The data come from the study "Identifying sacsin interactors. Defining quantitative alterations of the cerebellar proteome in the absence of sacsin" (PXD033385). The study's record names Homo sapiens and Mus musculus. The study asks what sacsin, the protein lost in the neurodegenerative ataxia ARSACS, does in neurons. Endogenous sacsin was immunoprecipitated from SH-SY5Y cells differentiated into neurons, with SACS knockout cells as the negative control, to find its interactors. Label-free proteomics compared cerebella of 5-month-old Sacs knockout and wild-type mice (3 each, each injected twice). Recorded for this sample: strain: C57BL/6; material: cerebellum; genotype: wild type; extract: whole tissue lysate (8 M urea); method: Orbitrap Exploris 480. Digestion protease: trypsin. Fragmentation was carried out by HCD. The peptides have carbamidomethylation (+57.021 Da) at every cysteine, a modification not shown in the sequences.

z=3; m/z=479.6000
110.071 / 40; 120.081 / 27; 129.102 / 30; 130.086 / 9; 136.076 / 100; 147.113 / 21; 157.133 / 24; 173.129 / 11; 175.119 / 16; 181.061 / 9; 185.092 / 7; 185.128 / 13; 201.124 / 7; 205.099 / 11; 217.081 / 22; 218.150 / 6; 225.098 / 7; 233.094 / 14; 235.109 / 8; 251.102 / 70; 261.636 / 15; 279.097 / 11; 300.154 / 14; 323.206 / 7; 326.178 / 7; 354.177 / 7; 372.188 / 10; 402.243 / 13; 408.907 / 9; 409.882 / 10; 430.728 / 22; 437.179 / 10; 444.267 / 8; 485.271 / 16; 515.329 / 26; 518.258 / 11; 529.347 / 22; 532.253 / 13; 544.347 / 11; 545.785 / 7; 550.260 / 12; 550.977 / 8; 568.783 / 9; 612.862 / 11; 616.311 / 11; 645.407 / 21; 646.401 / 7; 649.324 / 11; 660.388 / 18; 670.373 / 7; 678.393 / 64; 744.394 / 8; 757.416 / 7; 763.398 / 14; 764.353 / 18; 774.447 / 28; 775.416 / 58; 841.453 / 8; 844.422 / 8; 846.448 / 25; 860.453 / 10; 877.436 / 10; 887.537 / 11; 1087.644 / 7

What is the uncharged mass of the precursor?
Result 1435.778 Da; calc: (m/z − 1.00728) × 3.

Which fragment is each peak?
147.113 -> y1 +K, 544.347 -> y4 +LRQ, 645.407 -> y5 +T, 323.206 -> y5(2+), 774.447 -> y6 +E, 887.537 -> y7 +I, 444.267 -> y7(2+), 1087.644 -> y9 +SI, 612.862 -> y10(2+) +H, 408.907 -> y10(3+), 670.373 -> y11(2+) +D, 437.179 -> b4, 550.260 -> b5 +I, 129.102 -> y1-H2O, 130.086 -> y1-NH3, 757.416 -> y6-NH3, 532.253 -> b5-H2O, 185.092 -> a2, 110.071 -> imm H

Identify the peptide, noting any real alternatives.
- PDHSIIETLRQK	99%